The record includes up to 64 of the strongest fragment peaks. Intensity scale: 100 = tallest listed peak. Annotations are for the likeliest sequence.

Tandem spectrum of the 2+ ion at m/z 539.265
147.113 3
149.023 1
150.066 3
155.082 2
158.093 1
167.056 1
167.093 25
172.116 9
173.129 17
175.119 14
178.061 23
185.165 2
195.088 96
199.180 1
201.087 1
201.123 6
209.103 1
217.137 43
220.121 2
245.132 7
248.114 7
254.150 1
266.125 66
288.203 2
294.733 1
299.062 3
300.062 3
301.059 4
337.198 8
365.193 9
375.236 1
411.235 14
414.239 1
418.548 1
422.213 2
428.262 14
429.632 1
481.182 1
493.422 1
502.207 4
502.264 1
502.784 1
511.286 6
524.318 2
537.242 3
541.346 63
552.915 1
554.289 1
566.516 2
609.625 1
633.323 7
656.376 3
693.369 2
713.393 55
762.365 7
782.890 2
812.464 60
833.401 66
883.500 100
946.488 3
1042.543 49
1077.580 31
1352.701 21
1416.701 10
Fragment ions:
mz,ion
833.40,y7
217.14,a2
175.12,y1
633.32,y5
245.13,b2
762.37,y6
946.49,y8
288.20,y2
375.24,y3
158.09,y1-NH3
Leading candidate: MIAEEESLR - 99%
Formula: C44H76N12O17S
Calculated monoisotopic mass: 1076.5172 Da
Explained intensity: 17%
Bonds covered: 7 of 8
Neutral mass: 1076.515 Da
Order taken from the database: none

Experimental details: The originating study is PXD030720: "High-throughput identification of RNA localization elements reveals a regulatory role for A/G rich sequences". Sample source (organism): Mus musculus. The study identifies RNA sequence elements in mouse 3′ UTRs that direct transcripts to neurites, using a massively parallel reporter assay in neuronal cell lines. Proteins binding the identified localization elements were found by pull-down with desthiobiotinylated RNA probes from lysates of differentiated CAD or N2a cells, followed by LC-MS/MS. Experimental condition: material: RNA pull-down eluate from differentiated neuronal cell lysate; extract: desthiobiotinylated RNA affinity purification. Cleaved with trypsin. The data come from Q Exactive HF. The peak lists were processed by MaxQuant, which moves fragments of known charge to their 1+ m/z.